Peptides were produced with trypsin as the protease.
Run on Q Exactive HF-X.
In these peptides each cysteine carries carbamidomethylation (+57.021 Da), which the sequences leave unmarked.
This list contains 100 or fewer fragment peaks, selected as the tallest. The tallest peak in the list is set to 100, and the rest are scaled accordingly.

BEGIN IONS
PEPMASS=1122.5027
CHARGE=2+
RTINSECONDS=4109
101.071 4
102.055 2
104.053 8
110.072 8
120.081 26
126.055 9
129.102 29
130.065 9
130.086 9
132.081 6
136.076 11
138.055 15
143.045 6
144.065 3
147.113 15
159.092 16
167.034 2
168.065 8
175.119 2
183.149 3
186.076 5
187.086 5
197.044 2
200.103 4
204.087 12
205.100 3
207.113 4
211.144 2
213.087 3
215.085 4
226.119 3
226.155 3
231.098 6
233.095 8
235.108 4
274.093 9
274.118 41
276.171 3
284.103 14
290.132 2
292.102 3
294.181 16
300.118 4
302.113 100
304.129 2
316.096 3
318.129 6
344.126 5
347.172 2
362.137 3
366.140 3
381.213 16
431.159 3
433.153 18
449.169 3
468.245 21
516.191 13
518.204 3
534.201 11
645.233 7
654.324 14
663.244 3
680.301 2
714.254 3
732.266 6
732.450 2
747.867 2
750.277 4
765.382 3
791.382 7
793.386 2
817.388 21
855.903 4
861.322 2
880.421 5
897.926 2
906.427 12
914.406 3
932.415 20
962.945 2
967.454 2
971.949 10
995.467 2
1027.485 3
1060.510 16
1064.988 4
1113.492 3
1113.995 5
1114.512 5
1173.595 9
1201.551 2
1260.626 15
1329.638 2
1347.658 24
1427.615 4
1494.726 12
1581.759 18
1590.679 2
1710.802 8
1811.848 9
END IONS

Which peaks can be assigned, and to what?
147.113 [y1] | 294.181 [y2] | 381.213 [y3] | 468.245 [y4] | 654.324 [y5] | 817.388 [y6] | 932.415 [y7] | 1060.510 [y8] | 1173.595 [y9] | 1260.626 [y10] | 1347.658 [y11] | 1494.726 [y12] | 747.867 [y12++] | 1581.759 [y13] | 791.382 [y13++] | 1710.802 [y14] | 855.903 [y14++] | 1811.848 [y15] | 906.427 [y15++] | 971.949 [y16++] | 1064.988 [y17++] | 302.113 [b2] | 433.153 [b3] | 534.201 [b4] | 663.244 [b5] | 750.277 [b6] | 1427.615 [b12] | 1590.679 [b13] | 129.102 [y1-H2O] | 130.086 [y1-NH3] | 276.171 [y2-H2O] | 914.406 [y7-H2O] | 1329.638 [y11-H2O] | 962.945 [y16-H2O++] | 284.103 [b2-H2O] | 516.191 [b4-H2O] | 645.233 [b5-H2O] | 732.266 [b6-H2O] | 274.118 [a2] | 1113.492 [p-H2O++] | 1113.995 [p-NH3++] | 205.100 [internal MT-CO] | 207.113 [internal SF-CO] | 213.087 [internal TE-H2O] | 215.085 [internal MT-H2O] | 231.098 [internal TE] | 233.095 [internal MT] | 235.108 [internal SF] | 290.132 [internal WM-CO] | 318.129 [internal WM] | 344.126 [internal MTE-H2O] | 362.137 [internal MTE] | 449.169 [internal MTES] | 102.055 [imm E] | 104.053 [imm M] | 120.081 [imm F] | 136.076 [imm Y] | 159.092 [imm W]

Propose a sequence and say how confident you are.
DWMTESFSSLKDYWSSFK (0.99)

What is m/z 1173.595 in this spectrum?
The ion y9 gives the peak at m/z 1173.595; it corresponds to the last 9 residues (LKDYWSSFK), charge 1+.

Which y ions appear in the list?
y1, y2, y3, y4, y5, y6, y7, y8, y9, y10, y11, y12, y13, y14, y15, y16 and y17.

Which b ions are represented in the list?
b2, b3, b4, b5, b6, b12 and b13.

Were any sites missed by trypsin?
1: after K11.